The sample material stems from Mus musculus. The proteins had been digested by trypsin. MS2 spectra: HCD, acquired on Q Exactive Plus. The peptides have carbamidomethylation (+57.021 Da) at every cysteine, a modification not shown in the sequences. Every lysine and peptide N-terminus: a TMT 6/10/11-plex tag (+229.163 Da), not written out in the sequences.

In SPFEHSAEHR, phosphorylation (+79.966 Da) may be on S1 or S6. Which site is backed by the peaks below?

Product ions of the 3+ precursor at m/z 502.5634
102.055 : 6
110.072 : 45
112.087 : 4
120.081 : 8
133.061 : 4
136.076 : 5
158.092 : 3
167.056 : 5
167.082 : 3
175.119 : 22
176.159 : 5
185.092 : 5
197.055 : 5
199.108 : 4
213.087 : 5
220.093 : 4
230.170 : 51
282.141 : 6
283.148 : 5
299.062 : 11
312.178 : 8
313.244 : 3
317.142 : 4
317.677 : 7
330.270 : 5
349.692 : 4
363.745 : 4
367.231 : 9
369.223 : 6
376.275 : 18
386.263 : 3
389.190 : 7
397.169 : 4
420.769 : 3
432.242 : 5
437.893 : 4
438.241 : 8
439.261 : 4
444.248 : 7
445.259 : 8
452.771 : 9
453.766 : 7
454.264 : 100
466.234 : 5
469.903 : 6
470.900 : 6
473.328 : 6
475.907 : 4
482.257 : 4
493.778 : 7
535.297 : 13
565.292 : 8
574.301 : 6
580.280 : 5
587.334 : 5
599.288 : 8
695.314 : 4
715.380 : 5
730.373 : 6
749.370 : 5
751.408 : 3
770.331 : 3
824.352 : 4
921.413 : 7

Judged by b1+ at 397.169, y5+ at 599.288 and b4+ at 770.331, the fit is to S1 and not to S6. S[Phospho]PFEHSAEHR, with S1 as the site.

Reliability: high
Assigned peaks: y1+ at 175.12; y2+ at 312.18; y5+ at 599.29; b1+ at 397.17; b4+ at 770.33; y1-NH3+ at 158.09; parent-H3PO4+++ at 469.90; immonium E at 102.06; immonium H at 110.07; immonium R-NH3 at 112.09; immonium F at 120.08; intact tag at 230.17